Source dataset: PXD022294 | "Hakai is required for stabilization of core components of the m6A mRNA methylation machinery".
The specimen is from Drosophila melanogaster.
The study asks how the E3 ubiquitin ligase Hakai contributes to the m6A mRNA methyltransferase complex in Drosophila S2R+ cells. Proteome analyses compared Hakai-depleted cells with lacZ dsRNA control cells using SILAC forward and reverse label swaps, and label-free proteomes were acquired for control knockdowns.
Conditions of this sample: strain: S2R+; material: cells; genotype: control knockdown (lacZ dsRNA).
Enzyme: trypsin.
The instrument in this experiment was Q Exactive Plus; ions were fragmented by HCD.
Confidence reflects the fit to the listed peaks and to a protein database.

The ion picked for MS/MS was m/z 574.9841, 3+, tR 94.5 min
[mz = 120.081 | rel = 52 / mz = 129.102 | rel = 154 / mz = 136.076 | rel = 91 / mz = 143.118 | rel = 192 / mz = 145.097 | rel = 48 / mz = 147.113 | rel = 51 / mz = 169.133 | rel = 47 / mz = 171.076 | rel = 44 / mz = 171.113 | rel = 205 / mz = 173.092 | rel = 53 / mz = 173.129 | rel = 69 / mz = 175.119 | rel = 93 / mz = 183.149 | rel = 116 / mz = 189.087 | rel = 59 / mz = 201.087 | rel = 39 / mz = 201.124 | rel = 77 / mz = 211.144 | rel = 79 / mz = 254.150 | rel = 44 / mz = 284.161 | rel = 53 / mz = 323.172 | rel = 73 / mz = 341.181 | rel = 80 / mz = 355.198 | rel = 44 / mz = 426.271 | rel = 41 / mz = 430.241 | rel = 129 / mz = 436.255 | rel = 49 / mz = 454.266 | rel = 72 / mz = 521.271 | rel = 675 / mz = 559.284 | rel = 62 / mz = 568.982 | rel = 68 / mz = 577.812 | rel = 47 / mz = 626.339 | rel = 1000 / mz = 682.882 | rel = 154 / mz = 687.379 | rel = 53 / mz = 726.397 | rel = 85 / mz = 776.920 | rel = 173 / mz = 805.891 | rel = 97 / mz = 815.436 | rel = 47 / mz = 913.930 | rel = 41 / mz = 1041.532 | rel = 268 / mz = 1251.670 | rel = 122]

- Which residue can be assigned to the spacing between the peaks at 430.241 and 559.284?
  They sit 129.043 apart, and that matches glutamate (E) (residue mass 129.043).

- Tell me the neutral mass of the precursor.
  Result 1721.930 Da; calc: (m/z − 1.00728) × 3.

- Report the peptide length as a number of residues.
  The peptide is 16 residues long.

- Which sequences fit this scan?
  1. VATSIPLPEQKEPASR, 99%

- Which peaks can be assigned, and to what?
  175.119,y1
430.241,y4
559.284,y5
687.379,y6
815.436,y7
1041.532,y9
521.271,y9 2+
577.812,y10 2+
1251.670,y11
626.339,y11 2+
682.882,y12 2+
726.397,y13 2+
776.920,y14 2+
171.113,b2
254.150,b3-H2O
341.181,b4-H2O
454.266,b5-H2O
143.118,a2
568.982,p-H2O 3+
145.097,AT-CO internal
171.076,TS-H2O internal
173.092,AT internal
173.129,SI-CO internal
183.149,IP-CO internal
189.087,TS internal
201.124,SI internal
211.144,IP internal
355.198,KEP internal

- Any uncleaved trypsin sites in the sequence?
  The number of missed sites is 1: after K11.